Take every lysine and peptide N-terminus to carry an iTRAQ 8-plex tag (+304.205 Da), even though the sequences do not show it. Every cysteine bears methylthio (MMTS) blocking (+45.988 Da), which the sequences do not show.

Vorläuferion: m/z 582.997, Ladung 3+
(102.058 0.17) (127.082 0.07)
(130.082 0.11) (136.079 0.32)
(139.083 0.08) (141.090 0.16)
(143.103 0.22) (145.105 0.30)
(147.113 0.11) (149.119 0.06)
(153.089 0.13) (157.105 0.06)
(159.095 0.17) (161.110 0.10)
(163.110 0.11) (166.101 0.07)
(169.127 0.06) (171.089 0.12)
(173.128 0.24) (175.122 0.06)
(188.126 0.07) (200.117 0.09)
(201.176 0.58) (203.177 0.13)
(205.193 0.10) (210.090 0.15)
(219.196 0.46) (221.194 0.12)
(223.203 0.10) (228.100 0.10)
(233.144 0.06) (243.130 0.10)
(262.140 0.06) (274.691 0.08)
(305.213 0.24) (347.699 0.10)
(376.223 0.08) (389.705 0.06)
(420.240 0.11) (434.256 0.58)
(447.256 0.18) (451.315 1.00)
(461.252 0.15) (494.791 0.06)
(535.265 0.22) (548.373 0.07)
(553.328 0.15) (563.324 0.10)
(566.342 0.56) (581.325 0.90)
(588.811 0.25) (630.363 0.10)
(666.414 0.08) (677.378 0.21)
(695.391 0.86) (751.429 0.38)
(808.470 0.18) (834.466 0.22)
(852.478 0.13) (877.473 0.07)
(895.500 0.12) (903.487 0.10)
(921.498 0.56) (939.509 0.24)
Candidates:
- EFLGTSIEDK (confidence 99%)
Mods: only the fixed ones; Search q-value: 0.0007
Marked peaks:
(102.058 0.17)[?] (127.082 0.07)[?]
(130.082 0.11)[?] (136.079 0.32)[?]
(139.083 0.08)[?] (141.090 0.16)[?]
(143.103 0.22)[?] (145.105 0.30)[?]
(147.113 0.11)[?] (149.119 0.06)[?]
(153.089 0.13)[?] (157.105 0.06)[?]
(159.095 0.17)[?] (161.110 0.10)[?]
(163.110 0.11)[?] (166.101 0.07)[?]
(169.127 0.06)[?] (171.089 0.12)[?]
(173.128 0.24)[?] (175.122 0.06)[?]
(188.126 0.07)[?] (200.117 0.09)[?]
(201.176 0.58)[?] (203.177 0.13)[?]
(205.193 0.10)[?] (210.090 0.15)[?]
(219.196 0.46)[?] (221.194 0.12)[?]
(223.203 0.10)[?] (228.100 0.10)[?]
(233.144 0.06)[?] (243.130 0.10)[?]
(262.140 0.06)[?] (274.691 0.08)[?]
(305.213 0.24)[cleaved tag] (347.699 0.10)[?]
(376.223 0.08)[?] (389.705 0.06)[?]
(420.240 0.11)[?] (434.256 0.58)[b1]
(447.256 0.18)[?] (451.315 1.00)[y1]
(461.252 0.15)[?] (494.791 0.06)[?]
(535.265 0.22)[?] (548.373 0.07)[?]
(553.328 0.15)[a2] (563.324 0.10)[?]
(566.342 0.56)[y2] (581.325 0.90)[b2]
(588.811 0.25)[?] (630.363 0.10)[?]
(666.414 0.08)[a3] (677.378 0.21)[y3-H2O]
(695.391 0.86)[y3] (751.429 0.38)[b4]
(808.470 0.18)[y4] (834.466 0.22)[b5-H2O]
(852.478 0.13)[b5] (877.473 0.07)[?]
(895.500 0.12)[y5] (903.487 0.10)[?]
(921.498 0.56)[b6-H2O] (939.509 0.24)[b6]

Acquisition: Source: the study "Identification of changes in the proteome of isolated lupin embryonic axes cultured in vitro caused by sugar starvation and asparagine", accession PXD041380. Species in the dataset: Lupinus albus and Lupinus mutabilis. Sample conditions: material: embryonic axes; time: 96 h in vitro culture; medium: Heller medium. Proteins were proteolysed with trypsin. Instrument for these spectra: Q Exactive.